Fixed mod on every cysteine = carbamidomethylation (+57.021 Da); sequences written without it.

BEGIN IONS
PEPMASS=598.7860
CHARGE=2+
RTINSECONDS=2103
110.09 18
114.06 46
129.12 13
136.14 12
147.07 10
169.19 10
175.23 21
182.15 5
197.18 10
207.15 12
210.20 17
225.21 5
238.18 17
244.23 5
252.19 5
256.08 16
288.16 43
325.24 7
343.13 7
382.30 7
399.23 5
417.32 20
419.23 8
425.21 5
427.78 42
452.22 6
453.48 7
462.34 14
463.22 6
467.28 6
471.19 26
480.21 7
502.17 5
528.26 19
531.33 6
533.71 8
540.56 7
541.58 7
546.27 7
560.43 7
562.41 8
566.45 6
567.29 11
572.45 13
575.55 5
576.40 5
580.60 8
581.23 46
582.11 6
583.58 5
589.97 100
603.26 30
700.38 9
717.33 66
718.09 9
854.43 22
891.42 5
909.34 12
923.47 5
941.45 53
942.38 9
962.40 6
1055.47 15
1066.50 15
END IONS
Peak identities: 175.23 (y1); 288.16 (y2); 417.32 (y3); 546.27 (y4); 603.26 (y5); 717.33 (y6); 854.43 (y7); 427.78 (y7++); 941.45 (y8); 471.19 (y8++); 1055.47 (y9); 256.08 (b2); 343.13 (b3); 480.21 (b4); 909.34 (b8); 399.23 (y3-H2O); 700.38 (y6-NH3); 923.47 (y8-H2O); 238.18 (b2-H2O); 325.24 (b3-H2O); 891.42 (b8-H2O); 114.06 (a1); 452.22 (a4); 462.34 (y8-H2O++ or b4-H2O); 528.26 (y4-H2O or y9++); 589.97 (precursor-H2O++); 110.09 (Imm-H); 942.38 (y8 13C)
Best candidate: [Acetyl]-VNSHNGEELR (prob. 0.90)
PTMs: acetylation on the N-terminus
Chemical formula: C48H77N17O19
Theoretical neutral mass: 1195.5582 Da
Mass error: -0.6 ppm
Intensity explained: 66%
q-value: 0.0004
Precursor neutral mass: 1195.557 Da
Residues the ladder does not order: none

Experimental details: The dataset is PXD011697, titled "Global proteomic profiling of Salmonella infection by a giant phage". The sample was obtained from Salmonella phage SPN3US. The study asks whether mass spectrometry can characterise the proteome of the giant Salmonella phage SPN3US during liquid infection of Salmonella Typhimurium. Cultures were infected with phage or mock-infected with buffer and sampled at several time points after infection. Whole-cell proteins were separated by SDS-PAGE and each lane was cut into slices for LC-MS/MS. The sample: material: cells; medium: M9CA medium with glucose. Proteins were cut into peptides with trypsin. The instrument used was Orbitrap Fusion Lumos. Expect fragment mass errors of up to 0.5 m/z.